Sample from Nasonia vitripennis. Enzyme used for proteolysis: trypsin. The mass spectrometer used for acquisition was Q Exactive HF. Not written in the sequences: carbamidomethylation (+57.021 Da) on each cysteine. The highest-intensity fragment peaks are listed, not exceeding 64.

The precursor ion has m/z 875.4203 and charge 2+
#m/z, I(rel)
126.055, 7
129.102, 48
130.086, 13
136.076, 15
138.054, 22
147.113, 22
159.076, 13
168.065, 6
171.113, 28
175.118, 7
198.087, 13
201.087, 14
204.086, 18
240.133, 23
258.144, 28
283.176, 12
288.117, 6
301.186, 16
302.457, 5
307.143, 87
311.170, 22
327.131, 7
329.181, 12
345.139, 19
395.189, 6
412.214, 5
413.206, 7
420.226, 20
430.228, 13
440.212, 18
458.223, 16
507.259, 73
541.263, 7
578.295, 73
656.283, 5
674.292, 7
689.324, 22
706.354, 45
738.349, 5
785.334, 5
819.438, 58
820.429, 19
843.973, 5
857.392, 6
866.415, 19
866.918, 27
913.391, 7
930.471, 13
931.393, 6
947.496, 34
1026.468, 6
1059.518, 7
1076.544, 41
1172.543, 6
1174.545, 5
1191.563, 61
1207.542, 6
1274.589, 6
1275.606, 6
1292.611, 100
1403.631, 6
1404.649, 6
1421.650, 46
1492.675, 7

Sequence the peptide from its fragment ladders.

At charge 2+, a precursor m/z of 875.4203 gives a neutral mass of 1748.826 Da.

y ladder as read from the C-terminus, with water plus a proton (19.018) as the base:
y1 147.113: +128.095 = K
y2 307.143: +160.030 = C(+57.02)
y3 420.226: +113.083 = L/I
y4 507.259: +87.033 = S
y5 578.295: +71.036 = A
y6 706.354: +128.059 = Q
y7 819.438: +113.084 = L/I
y8 947.496: +128.058 = Q
y9 1076.544: +129.048 = E
y10 1191.563: +115.019 = D
y11 1292.611: +101.048 = T
y12 1421.650: +129.039 = E
What is left from the last y ion to MH+: 328.18 = a gap of unknown composition

b ladder, read from the N-terminal end, beginning with a proton (1.007):
b2 171.113: +170.106 = maybe A + V, or G + L/I; order not shown
b3 258.144: +87.031 = S
b4 329.181: +71.037 = A
b5 458.223: +129.042 = E
b7 674.292: +216.069 = maybe D + T, or E + S; order not shown
b9 931.393: +257.101 = maybe A + W, or C(+57.02) + P, or E + Q; order not shown
b11 1172.543: +241.150 = maybe L/I + Q; order not shown

That gives <170.106>SAETDEQLQASLCK; these steps do not settle the rest. I and L are not distinguished.

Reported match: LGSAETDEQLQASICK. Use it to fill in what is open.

- LG: calculated 170.106, observed 170.106
Peptide mass: 1748.825 Da (calculated).

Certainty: 99%
Identified fragments: 1292.611 = y11 | 307.143 = y2 | 507.259 = y4 | 578.295 = y5 | 1191.563 = y10 | 819.438 = y7 | 129.102 = y1-H2O | 1421.650 = y12 | 706.354 = y6 | 1076.544 = y9 | 947.496 = y8 | 258.144 = b3 | 171.113 = b2 | 866.918 = precursor-H2O²⁺ iso1 | 240.133 = b3-H2O | 689.324 = y6-NH3 | 311.170 = b4-H2O | 147.113 = y1 | 420.226 = y3 | 866.415 = precursor-H2O²⁺ | 345.139 = GSAE internal | 440.212 = b5-H2O | 301.186 = a4 | 458.223 = b5 | 201.087 = AE internal | 930.471 = y8-NH3 | 130.086 = y1-NH3 | 159.076 = SA internal | 430.228 = a5 | 329.181 = b4 | 541.263 = b6-H2O | 674.292 = b7 | 1059.518 = y9-NH3 | 913.391 = b9-H2O | 288.117 = SAE internal | 931.393 = b9 | 1172.543 = b11 | 1026.468 = b10-H2O | 656.283 = b7-H2O | 1174.545 = y10-NH3 | 785.334 = b8-H2O